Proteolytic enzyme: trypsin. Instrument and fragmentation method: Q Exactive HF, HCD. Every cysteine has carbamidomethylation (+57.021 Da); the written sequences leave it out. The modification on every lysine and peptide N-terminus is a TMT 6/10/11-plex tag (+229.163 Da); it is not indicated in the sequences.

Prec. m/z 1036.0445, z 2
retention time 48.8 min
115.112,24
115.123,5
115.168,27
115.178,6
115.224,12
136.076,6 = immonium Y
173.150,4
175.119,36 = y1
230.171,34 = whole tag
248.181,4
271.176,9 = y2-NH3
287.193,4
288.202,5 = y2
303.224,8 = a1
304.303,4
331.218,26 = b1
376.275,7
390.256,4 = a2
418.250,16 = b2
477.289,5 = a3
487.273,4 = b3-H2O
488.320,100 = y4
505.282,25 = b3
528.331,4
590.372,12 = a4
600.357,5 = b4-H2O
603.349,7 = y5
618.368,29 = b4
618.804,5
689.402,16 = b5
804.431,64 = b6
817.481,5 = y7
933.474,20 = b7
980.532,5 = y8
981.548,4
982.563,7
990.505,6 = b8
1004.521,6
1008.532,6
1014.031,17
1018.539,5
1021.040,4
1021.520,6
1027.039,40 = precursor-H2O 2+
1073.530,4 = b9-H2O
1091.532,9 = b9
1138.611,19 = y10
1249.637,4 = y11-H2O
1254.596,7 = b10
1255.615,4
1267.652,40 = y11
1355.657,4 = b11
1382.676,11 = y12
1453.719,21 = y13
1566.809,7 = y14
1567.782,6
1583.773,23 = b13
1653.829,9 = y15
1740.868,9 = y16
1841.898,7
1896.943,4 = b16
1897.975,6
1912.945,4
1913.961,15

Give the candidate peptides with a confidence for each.
TSSIADEGTYTLDSILR, very high, 99%

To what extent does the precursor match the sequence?
Theoretical m/z = 1036.0415, thus error = +2.9 ppm.